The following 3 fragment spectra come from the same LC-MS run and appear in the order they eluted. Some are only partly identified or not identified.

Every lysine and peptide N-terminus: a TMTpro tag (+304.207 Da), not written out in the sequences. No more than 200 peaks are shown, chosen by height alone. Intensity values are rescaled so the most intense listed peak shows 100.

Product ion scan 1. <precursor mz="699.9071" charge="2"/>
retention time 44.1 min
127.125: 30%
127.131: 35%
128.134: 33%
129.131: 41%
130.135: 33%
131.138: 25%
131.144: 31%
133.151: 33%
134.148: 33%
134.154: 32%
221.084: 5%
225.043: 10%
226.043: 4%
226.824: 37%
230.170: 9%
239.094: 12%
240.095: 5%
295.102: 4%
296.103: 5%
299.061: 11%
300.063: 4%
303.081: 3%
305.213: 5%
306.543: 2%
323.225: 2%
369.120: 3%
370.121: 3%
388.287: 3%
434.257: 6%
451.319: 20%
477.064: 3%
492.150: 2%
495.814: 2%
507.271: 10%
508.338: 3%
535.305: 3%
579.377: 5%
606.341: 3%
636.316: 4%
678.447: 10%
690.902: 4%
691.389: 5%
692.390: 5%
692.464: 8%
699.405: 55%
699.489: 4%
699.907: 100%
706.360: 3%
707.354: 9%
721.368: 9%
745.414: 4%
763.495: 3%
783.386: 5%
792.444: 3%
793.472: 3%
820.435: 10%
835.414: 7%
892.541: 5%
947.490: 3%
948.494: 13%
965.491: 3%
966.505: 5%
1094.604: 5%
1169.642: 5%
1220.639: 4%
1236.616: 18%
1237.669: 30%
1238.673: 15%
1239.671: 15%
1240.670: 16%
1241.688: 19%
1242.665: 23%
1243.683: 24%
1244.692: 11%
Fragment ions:
mz,ion
451.319,y1
579.377,y2
692.464,y3
763.495,y4
892.541,y5
507.271,b2
636.316,b3
707.354,b4
820.435,b5
948.494,b6
792.444,a5
690.902,p-H2O++
691.389,p-NH3++
699.907,p++
305.213,whole tag
127.125,reporter
127.131,reporter
128.134,reporter
129.131,reporter
130.135,reporter
131.138,reporter
131.144,reporter
133.151,reporter
134.148,reporter
134.154,reporter
Assignment: SDEALQK
Est. probability: 60%

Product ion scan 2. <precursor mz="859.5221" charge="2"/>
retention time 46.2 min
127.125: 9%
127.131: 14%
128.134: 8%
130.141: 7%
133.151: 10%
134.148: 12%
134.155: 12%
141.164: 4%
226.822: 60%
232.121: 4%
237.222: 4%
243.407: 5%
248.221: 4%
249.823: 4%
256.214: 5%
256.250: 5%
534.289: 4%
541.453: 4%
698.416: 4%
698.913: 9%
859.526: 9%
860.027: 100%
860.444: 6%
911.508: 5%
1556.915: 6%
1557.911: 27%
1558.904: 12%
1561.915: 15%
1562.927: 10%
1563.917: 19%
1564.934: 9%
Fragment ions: no ion series assigned
Assignment: none found

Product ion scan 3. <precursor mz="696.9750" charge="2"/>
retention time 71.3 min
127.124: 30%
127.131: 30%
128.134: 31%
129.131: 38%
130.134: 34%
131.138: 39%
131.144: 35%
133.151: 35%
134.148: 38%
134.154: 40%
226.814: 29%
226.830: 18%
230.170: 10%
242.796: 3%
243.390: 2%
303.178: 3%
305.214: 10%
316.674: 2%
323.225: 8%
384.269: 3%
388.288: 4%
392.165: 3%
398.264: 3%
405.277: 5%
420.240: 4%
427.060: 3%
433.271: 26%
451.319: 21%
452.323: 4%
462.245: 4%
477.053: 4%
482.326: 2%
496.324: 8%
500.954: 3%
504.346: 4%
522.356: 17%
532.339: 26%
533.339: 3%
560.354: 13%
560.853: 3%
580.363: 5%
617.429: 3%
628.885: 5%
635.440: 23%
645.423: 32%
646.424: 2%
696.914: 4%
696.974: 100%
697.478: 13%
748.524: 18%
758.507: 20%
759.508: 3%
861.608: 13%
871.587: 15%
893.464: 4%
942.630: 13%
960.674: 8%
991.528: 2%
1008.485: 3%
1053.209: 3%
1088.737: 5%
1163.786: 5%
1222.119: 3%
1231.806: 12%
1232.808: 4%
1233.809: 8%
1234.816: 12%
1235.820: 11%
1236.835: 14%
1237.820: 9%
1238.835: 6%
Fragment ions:
mz,ion
451.319,y1
522.356,y2
635.440,y3
748.524,y4
861.608,y5
960.674,y6
433.271,b1
532.339,b2
645.423,b3
758.507,b4
871.587,b5
942.630,b6
405.277,a1
504.346,a2
617.429,a3
696.974,p++
305.214,whole tag
127.124,reporter
127.131,reporter
128.134,reporter
129.131,reporter
130.134,reporter
131.138,reporter
131.144,reporter
133.151,reporter
134.148,reporter
134.154,reporter
452.323,y1 13C
533.339,b2 13C
646.424,b3 13C
697.478,p++ 13C
759.508,b4 13C
Assignment: QVIILAK
Est. probability: 95%
Molecular formula: C53[13C]14H119N11[15N]4O15
Calculated mass: 1391.9361 Da
Source protein: Adenosylhomocysteinase (ahcY, Q6MNC0)
Protein's organism: Bdellovibrio bacteriovorus

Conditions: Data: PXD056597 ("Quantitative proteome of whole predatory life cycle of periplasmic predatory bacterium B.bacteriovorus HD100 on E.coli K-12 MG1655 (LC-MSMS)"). Source species: Bdellovibrio bacteriovorus HD100. Digest: trypsin. For these measurements the instrument was Orbitrap Fusion Lumos.